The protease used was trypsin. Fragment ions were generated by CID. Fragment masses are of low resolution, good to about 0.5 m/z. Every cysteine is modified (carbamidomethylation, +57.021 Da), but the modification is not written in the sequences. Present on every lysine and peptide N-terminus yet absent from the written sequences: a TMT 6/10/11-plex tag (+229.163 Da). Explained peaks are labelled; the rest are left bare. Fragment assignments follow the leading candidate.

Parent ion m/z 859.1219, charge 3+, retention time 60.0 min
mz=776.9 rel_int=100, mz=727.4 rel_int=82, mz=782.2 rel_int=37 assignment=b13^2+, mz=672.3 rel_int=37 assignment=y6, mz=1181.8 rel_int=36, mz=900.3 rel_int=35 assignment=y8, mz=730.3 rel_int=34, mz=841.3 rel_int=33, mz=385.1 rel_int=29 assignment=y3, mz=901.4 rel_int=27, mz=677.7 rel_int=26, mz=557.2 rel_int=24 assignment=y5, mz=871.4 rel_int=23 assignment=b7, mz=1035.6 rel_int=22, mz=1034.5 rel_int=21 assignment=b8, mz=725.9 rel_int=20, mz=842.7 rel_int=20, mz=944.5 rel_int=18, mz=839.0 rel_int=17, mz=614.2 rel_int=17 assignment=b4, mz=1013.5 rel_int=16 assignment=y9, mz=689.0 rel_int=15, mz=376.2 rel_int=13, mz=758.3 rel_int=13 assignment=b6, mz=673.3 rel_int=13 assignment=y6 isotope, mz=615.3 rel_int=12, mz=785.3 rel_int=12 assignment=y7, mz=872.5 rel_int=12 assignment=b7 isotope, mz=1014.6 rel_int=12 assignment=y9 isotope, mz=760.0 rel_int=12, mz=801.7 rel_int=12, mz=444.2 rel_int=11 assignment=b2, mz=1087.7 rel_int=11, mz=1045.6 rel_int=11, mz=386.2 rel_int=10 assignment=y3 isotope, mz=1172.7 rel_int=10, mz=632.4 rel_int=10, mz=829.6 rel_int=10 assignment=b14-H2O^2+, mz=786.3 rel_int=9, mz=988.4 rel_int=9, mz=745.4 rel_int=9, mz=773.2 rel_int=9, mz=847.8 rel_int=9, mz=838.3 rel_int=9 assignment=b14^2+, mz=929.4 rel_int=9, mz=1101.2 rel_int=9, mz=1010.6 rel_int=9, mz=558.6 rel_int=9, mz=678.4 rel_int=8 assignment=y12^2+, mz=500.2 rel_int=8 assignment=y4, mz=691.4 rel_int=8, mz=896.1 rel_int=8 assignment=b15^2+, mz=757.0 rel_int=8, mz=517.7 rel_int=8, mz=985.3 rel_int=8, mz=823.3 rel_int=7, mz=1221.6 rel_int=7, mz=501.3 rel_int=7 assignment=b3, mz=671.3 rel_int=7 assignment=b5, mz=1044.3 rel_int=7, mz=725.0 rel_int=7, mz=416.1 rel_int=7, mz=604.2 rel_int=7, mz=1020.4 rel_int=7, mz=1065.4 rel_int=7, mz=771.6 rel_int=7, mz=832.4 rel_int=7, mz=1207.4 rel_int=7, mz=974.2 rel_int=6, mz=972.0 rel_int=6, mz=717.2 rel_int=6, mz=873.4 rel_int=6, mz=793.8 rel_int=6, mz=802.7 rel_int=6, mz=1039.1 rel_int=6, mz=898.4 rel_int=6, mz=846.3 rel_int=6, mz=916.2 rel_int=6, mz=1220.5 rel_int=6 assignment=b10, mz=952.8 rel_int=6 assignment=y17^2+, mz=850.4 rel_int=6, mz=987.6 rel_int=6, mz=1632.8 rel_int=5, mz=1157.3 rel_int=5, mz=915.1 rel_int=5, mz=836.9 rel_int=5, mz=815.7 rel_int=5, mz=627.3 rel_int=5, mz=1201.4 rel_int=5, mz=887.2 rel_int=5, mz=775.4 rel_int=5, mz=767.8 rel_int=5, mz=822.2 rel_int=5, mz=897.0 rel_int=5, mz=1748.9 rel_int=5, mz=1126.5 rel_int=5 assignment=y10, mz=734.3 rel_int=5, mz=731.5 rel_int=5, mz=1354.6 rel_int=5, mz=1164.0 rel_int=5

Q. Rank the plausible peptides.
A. TLGLGSLYGENDLLDLDGDPLR
Conf.: 0.99
Runners-up: none in contention

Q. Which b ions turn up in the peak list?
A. b2, b3, b4, b5, b6, b7, b8, b10, b13, b14 and b15.